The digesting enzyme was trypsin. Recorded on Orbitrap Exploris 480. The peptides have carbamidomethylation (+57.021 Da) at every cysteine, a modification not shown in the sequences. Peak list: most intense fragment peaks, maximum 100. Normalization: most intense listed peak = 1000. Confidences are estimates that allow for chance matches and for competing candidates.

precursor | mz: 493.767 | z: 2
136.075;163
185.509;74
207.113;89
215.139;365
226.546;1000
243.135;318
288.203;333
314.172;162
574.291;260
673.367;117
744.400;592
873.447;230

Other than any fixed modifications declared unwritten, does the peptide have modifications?
No reportable modification.

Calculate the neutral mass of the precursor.
985.519 Da, i.e. (m/z − 1.00728) × 2.

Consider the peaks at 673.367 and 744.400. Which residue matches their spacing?
A gap of 71.033 fits alanine (A), residue mass 71.037.

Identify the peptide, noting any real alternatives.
{"IEAVGNDLR": "very strong, 99%"}

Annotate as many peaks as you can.
288.203 = y2+, 574.291 = y5+, 673.367 = y6+, 744.400 = y7+, 873.447 = y8+, 243.135 = b2+, 314.172 = b3+, 215.139 = a2+

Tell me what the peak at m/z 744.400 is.
For m/z 744.400, the assignment is y7+: the last 7 residues (AVGNDLR), charge 1+.

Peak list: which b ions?
b2 and b3.